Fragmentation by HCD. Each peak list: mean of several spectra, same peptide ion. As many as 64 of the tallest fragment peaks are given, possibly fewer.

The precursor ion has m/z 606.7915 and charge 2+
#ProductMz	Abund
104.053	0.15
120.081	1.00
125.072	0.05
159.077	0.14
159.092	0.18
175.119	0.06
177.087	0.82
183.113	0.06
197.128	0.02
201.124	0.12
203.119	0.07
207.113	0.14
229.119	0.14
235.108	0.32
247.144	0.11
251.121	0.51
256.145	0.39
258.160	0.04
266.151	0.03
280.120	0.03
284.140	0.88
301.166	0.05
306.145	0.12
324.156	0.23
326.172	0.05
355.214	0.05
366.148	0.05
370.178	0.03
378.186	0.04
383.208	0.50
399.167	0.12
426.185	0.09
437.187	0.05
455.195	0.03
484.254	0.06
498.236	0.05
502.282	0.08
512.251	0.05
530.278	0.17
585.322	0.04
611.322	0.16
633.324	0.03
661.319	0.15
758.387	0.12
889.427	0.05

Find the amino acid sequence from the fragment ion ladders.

The precursor is at m/z 606.7915, its charge is 2+, and its neutral mass is 1211.568 Da.

Series: y; read from: C-terminus; start: water plus a proton (19.018):
y2 177.087: +158.069 = a gap, perhaps A + S, or G + T
y3 324.156: +147.069 = F
y4 455.195: +131.039 = M
Last y -> MH+ (whole peptide): 757.38 = a stretch that the mass alone does not identify

For the b series, read from the N-terminus and start from a proton (1.007):
b2 229.119: +228.112 = a gap, perhaps D + L/I, or E + V, or M + P
b3 326.172: +97.053 = P
b4 512.251: +186.079 = W
b5 611.322: +99.071 = V
b6 758.387: +147.065 = F
b7 889.427: +131.040 = M
MH+ minus water minus the last b ion: 305.14 = a stretch that the mass alone does not identify

Putting the steps together: (228.112 Da)PWVFMF(158.069 Da). This is not a full sequence.

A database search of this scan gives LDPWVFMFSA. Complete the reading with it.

Gap 228.112 -> LD (228.111)
Gap 158.069 -> SA (158.069)
Total: 1211.569 Da calculated, 1211.568 Da from the precursor.

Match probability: 0.99
Identified fragments: 104.053 = imm(M) | 120.081 = imm(F) | 159.077 = y(2)-H2O | 159.092 = imm(W) | 177.087 = y(2) | 201.124 = a(2) | 207.113 = internal-FS-CO | 229.119 = b(2) | 235.108 = internal-FS | 247.144 = internal-VF | 256.145 = internal-PW-CO | 284.140 = internal-PW | 306.145 = y(3)-H2O | 324.156 = y(3) | 326.172 = b(3) | 366.148 = internal-MFS | 378.186 = internal-VFM | 383.208 = internal-PWV | 399.167 = internal-DPW | 426.185 = internal-FMF | 437.187 = y(4)-H2O | 455.195 = y(4) | 484.254 = a(4) | 498.236 = internal-DPWV | 512.251 = b(4) | 530.278 = internal-PWVF | 611.322 = b(5) | 661.319 = internal-PWVFM | 758.387 = b(6) | 889.427 = b(7)